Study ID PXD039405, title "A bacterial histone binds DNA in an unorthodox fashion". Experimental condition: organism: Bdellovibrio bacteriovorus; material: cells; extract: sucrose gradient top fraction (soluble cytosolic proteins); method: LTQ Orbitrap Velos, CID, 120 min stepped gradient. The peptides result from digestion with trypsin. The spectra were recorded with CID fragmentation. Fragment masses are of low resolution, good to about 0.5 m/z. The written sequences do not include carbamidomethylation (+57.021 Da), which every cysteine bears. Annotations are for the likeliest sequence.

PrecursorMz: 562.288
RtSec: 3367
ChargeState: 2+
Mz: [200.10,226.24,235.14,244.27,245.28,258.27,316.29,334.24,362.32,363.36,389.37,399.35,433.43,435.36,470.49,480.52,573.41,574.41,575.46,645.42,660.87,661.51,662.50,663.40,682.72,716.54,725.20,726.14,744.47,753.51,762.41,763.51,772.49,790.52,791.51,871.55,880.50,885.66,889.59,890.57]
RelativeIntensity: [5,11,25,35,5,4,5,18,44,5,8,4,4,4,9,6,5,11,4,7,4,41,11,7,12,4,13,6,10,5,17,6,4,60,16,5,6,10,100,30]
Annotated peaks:
- y3 +SQK, 362.32
- y5 +LV, 574.41
- y6 +S, 661.51
- y7 +E, 790.52
- y8 +V, 889.59
- b2 +SM[Oxidation], 235.14
- b3 +V, 334.24
- b6 +ESL, 663.40
- b7 +V, 762.41
- y2-NH3, 258.27
- y7-H2O, 772.49
- y8-H2O, 871.55
- b3-H2O, 316.29
- b6-H2O, 645.42
- b7-H2O, 744.47
- a4, 435.36
- y3 iso1, 363.36
- y5 iso1, 575.46
- y6 iso1, 662.50
- b7 iso1, 763.51
- y7 iso1, 791.51
- y8 iso1, 890.57
Potential peptides:
1. SM[Oxidation]VESLVSQK: 99%
Share of listed intensity explained: 74%; Species: Bdellovibrio bacteriovorus